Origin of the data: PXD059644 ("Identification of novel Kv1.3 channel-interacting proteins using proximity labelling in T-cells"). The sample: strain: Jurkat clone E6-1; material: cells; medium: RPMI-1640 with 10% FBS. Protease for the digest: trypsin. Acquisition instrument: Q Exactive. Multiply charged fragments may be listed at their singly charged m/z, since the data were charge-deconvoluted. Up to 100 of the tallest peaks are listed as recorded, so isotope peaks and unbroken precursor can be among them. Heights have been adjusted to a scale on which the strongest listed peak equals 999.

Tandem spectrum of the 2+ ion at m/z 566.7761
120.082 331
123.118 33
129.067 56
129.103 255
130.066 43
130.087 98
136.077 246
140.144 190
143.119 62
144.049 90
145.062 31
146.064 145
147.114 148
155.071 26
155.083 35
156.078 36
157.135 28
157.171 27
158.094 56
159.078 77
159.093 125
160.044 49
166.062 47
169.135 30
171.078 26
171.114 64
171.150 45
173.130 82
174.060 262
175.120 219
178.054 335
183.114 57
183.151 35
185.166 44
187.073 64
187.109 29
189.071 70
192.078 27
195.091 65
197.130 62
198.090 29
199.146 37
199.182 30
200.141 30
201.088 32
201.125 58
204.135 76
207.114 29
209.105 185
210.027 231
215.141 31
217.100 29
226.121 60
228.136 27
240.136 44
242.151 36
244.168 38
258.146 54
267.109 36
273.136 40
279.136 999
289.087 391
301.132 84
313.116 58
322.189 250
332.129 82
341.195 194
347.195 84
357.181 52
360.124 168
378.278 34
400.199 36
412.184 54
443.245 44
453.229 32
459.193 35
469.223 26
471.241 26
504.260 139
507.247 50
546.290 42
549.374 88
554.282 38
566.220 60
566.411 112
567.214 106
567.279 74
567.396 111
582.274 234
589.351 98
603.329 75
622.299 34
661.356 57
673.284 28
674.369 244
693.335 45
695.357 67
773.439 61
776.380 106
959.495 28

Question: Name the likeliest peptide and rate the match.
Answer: [+42.0106]-MDAVAVYHGK
Reliability: 99%

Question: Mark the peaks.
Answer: [(129.103, "y1-18"), (130.087, "y1-17"), (136.077, "imm Y"), (146.064, "a1"), (147.114, "y1"), (174.060, "b1"), (187.109, "y2-17"), (204.135, "y2"), (242.151, "AVA internal"), (289.087, "b2"), (332.129, "a3"), (341.195, "y3"), (357.181, "DAVA internal"), (360.124, "b3"), (400.199, "VYH internal"), (459.193, "b4"), (471.241, "AVYH internal"), (504.260, "y4"), (603.329, "y5"), (674.369, "y6"), (773.439, "y7"), (959.495, "y9")]

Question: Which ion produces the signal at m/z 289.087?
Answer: The peak at m/z 289.087 is the ion b2, which here means the first 2 residues (MD), charge 1+.

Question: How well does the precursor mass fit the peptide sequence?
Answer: Calculation gives m/z 566.7764, hence an error of -0.6 ppm.

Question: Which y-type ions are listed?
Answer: y1, y2, y3, y4, y5, y6, y7 and y9.